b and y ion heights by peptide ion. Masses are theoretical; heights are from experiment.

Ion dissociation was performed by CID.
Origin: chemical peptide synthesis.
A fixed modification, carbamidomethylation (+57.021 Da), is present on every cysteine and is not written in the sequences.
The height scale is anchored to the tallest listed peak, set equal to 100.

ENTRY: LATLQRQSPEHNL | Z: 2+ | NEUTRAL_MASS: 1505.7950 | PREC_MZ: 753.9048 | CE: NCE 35
# M/Z	Height	ion
286.176	1	b3
383.204	10	y3
490.749	1	y8++
498.285	1	b9++
512.246	2	y4
527.319	2	b5
554.778	3	y9++
609.299	26	y5
611.320	9	y10++
631.336	23	b11++
661.844	18	y11++
683.420	8	b6
688.357	100	b12++
696.331	14	y6
697.363	32	y12++
811.478	10	b7
824.390	1	y7
898.510	41	b8
980.491	7	y8
1108.549	7	y9
1124.606	26	b10
1261.665	3	b11

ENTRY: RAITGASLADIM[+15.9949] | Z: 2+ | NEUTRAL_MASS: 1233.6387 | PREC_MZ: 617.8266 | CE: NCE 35
# M/Z	Height	ion
228.146	2	b2
279.137	18	y2
341.230	17	b3
385.730	3	b8++
394.164	22	y3
421.248	5	b9++
442.277	7	b4
465.201	25	y4
478.762	30	b10++
499.299	5	b5
535.304	39	b11++
570.336	33	b6
578.285	21	y5
657.368	17	b7
665.317	22	y6
736.355	4	y7
770.452	38	b8
793.376	8	y8
841.489	62	b9
894.424	19	y9
956.516	64	b10
1007.508	2	y10
1069.600	100	b11

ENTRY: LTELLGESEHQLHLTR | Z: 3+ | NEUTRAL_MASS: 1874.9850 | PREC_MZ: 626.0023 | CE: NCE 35
# M/Z	Height	ion
215.139	4	b2
344.182	6	b3
389.251	2	y3
452.759	4	y7++
457.266	9	b4
517.281	2	y8++
526.310	4	y4
555.277	8	b10++
560.797	11	y9++
570.350	7	b5
639.394	2	y5
653.829	100	y11++
710.371	54	y12++
767.452	32	y6
831.434	78	y14++
881.958	19	y15++